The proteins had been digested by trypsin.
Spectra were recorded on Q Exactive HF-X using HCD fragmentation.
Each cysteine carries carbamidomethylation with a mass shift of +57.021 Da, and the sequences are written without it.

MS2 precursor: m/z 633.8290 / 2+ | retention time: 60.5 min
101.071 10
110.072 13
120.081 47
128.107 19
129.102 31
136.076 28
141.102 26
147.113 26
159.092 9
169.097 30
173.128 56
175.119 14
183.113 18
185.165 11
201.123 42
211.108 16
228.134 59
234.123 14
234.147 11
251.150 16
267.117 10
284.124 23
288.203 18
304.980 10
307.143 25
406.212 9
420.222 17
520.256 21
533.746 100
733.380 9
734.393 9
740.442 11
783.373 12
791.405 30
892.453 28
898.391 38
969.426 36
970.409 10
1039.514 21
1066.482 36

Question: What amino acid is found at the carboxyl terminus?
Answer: The residue is lysine (K).

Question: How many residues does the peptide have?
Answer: Peptide length = 11 residues.

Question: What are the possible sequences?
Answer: INFTGTLNVCK, probability 0.99

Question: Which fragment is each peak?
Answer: y1+ = 147.113; y2+ = 307.143; y3+ = 406.212; y4+ = 520.256; y6+ = 734.393; y7+ = 791.405; y8+ = 892.453; y9+ = 1039.514; b2+ = 228.134; y1-H2O+ = 129.102; b2-NH3+ = 211.108; Imm-F = 120.081

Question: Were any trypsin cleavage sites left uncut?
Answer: Missed sites: 0.